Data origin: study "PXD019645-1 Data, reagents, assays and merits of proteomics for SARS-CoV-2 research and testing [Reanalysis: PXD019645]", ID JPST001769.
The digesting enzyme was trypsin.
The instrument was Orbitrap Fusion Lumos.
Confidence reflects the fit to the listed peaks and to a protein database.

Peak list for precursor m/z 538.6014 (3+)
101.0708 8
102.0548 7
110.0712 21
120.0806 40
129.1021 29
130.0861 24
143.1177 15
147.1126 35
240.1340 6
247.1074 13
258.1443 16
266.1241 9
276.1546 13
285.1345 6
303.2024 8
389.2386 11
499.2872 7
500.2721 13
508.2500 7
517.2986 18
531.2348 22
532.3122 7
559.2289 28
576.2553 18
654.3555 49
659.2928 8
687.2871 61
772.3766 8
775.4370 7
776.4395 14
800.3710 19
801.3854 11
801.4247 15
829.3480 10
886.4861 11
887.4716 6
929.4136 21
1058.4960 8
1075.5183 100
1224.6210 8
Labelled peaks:
imm Q	101.07
imm E	102.05
imm H	110.07
imm F	120.08
y1-18	129.10
y1-17	130.09
y1	147.11
y11	1224.62
Best hit: NQFPGQSEVEHLTK - uncertain, 60% / DAIYSDSSSLVTDLK - outside chance, 10%
More than one peptide fits the precursor and some of the fragments.
Neutral mass: 1612.782 Da